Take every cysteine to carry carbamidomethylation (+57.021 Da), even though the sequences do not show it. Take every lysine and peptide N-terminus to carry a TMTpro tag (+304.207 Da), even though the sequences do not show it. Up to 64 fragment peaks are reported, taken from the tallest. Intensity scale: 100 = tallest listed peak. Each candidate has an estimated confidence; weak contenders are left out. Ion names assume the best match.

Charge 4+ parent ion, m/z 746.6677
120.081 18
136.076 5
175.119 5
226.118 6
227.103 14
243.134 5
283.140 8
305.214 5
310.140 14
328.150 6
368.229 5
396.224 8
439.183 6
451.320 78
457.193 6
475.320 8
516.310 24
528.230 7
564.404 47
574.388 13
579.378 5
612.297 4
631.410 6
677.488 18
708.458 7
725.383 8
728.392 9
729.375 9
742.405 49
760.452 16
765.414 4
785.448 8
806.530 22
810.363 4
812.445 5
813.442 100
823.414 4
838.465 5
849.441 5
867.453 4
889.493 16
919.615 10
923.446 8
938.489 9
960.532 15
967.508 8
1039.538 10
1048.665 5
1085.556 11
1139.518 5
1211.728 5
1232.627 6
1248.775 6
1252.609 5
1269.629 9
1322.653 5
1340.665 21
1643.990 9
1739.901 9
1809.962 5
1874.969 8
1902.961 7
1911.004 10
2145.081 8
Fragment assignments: 451.320 (y1 +K), 564.404 (y2 +L), 677.488 (y3 +L), 806.530 (y4 +E), 919.615 (y5 +I), 1248.775 (y8 +SEL), 1643.990 (y12), 516.310 (b3 +PGG), 742.405 (b5 +PE), 813.442 (b6 +A), 1039.538 (b8 +PE), 1269.629 (b10 +TE), 1340.665 (b11 +A), 1322.653 (b11-H2O), 785.448 (a6), 226.118 (PQ internal), 227.103 (PE internal), 243.134 (EL internal), 283.140 (PQG internal), 310.140 (PET-H2O internal), 328.150 (PET internal), 396.224 (PQGI internal), 457.193 (PETE internal), 528.230 (PETEA internal), 612.297 (PQGISE internal), 305.214 (whole tag)
Match: PGGPEAPETEAPQGISELIELLK, very high, 99%
Formula: C121[13C]14H221N27[15N]4O43
Calculated monoisotopic mass: 2982.6411 Da
Matched intensity: 63%
Backbone bonds with an ion: 12 of 22
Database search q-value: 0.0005
Protein's organism: Rattus norvegicus
Order taken from the database: P1-G3, P4-E5, P7-E8, T9-E10, P12-I15, S16-L18

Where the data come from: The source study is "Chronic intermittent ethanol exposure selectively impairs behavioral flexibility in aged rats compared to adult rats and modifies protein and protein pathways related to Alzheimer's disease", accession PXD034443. Sample species: Rattus norvegicus. Sample conditions: material: hippocampus; time: young adult (8 weeks old at start); tmt mix: ethanol gavage and water gavage rats; fraction: 24. Cleavage enzyme: trypsin. The instrument was Q Exactive HF.